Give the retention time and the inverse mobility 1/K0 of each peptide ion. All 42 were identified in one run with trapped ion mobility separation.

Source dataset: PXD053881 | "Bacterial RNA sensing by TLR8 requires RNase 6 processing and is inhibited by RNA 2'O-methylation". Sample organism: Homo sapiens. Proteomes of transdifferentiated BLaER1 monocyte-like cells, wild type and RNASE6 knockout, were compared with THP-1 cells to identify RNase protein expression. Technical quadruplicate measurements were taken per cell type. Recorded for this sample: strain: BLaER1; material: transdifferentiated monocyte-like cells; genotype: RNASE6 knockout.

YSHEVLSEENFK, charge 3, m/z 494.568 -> 1/K0 0.829, RT 28.8 min
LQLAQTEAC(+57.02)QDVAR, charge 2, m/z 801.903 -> 1/K0 1.040, RT 35.0 min
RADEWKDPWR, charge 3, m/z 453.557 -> 1/K0 0.771, RT 29.0 min
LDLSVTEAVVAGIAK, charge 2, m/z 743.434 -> 1/K0 1.010, RT 84.8 min
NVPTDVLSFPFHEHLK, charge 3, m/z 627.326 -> 1/K0 0.867, RT 70.7 min
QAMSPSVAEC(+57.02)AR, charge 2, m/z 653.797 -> 1/K0 0.928, RT 19.5 min
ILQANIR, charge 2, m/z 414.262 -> 1/K0 0.776, RT 22.4 min
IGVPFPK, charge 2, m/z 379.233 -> 1/K0 0.724, RT 44.5 min
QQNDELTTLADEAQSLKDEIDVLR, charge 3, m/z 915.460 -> 1/K0 0.997, RT 89.9 min
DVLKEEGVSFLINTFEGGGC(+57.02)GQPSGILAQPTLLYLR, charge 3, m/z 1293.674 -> 1/K0 1.176, RT 95.0 min
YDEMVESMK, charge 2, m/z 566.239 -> 1/K0 0.885, RT 27.6 min
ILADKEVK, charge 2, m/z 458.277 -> 1/K0 0.843, RT 7.7 min
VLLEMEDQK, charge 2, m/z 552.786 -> 1/K0 0.890, RT 35.4 min
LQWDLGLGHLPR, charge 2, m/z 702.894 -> 1/K0 1.019, RT 73.2 min
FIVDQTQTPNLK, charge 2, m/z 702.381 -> 1/K0 0.968, RT 48.2 min
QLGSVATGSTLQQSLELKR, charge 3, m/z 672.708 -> 1/K0 0.922, RT 56.1 min
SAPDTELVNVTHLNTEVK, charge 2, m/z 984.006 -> 1/K0 1.234, RT 58.5 min
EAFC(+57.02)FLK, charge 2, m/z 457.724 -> 1/K0 0.798, RT 55.0 min
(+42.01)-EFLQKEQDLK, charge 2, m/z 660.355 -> 1/K0 0.978, RT 31.6 min
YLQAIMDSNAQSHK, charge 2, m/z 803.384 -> 1/K0 1.095, RT 28.6 min
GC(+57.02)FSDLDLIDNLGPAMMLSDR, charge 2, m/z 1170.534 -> 1/K0 1.260, RT 92.1 min
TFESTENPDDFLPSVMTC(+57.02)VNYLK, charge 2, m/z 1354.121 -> 1/K0 1.347, RT 88.5 min
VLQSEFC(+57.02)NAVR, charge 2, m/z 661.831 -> 1/K0 0.933, RT 38.5 min
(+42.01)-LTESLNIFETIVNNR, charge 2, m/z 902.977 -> 1/K0 1.117, RT 92.2 min
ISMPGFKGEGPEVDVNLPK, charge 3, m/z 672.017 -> 1/K0 0.903, RT 69.7 min
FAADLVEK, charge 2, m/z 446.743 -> 1/K0 0.784, RT 31.2 min
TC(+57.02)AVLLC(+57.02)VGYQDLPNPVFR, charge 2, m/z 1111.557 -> 1/K0 1.235, RT 86.1 min
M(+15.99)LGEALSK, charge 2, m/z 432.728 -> 1/K0 0.775, RT 14.4 min
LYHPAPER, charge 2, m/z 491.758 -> 1/K0 0.852, RT 7.9 min
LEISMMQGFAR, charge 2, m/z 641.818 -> 1/K0 0.917, RT 70.5 min
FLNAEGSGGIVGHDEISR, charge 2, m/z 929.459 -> 1/K0 1.164, RT 44.5 min
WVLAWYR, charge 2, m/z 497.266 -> 1/K0 0.830, RT 73.7 min
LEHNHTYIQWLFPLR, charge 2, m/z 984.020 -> 1/K0 1.165, RT 76.7 min
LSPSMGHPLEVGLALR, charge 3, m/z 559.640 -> 1/K0 0.786, RT 65.5 min
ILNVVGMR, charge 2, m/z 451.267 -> 1/K0 0.792, RT 43.5 min
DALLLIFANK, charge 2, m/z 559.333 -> 1/K0 0.908, RT 80.7 min
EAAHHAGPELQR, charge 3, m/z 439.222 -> 1/K0 0.749, RT 6.1 min
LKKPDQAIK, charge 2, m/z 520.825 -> 1/K0 0.874, RT 6.3 min
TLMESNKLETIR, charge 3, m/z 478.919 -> 1/K0 0.779, RT 34.4 min
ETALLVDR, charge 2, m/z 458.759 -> 1/K0 0.801, RT 27.5 min
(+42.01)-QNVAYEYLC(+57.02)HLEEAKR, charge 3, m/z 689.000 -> 1/K0 0.893, RT 69.2 min
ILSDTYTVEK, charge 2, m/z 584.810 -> 1/K0 0.926, RT 49.9 min